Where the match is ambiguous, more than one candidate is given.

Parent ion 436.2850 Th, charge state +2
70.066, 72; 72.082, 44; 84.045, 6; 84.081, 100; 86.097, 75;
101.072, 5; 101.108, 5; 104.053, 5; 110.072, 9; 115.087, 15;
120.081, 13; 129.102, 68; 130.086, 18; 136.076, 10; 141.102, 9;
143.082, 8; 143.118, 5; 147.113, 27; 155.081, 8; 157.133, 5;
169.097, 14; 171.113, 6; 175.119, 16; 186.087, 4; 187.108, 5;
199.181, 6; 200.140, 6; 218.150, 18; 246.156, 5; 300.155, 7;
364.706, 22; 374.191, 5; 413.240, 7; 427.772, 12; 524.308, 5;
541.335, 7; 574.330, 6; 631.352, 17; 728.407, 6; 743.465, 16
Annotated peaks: 84.05: imm E-H2O | 84.08: imm K-NH3 | 86.10: imm L/I | 101.11: a1 | 129.10: y1-H2O | 130.09: y1-NH3 | 147.11: y1 | 169.10: b2-NH3 | 200.14: y2-H2O | 218.15: y2 | 300.16: internal-GLE | 413.24: internal-GLEL | 427.77: prec-NH3++ | 524.31: b5-NH3 | 541.34: b5 | 743.47: y7
Putative peptide: KGLELIAK (prob. 0.99)
Chemical formula: C40H74N10O11 | Share of listed intensity explained: 56% | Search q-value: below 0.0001 | Protein: NADH dehydrogenase I, G subunit (MXAN_2728, Q1D8S8) | Residues the ladder does not order: G2-L5

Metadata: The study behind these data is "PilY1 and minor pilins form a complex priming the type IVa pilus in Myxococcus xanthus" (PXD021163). The sample material stems from Myxococcus xanthus DK 1622. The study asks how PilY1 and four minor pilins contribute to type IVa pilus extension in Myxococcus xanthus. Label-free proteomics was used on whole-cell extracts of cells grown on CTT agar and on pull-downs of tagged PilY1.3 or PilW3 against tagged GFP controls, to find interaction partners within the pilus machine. Recorded for this sample: strain: DK1622 derivative. The proteins had been digested by trypsin. Measurements were performed with Q Exactive as the instrument.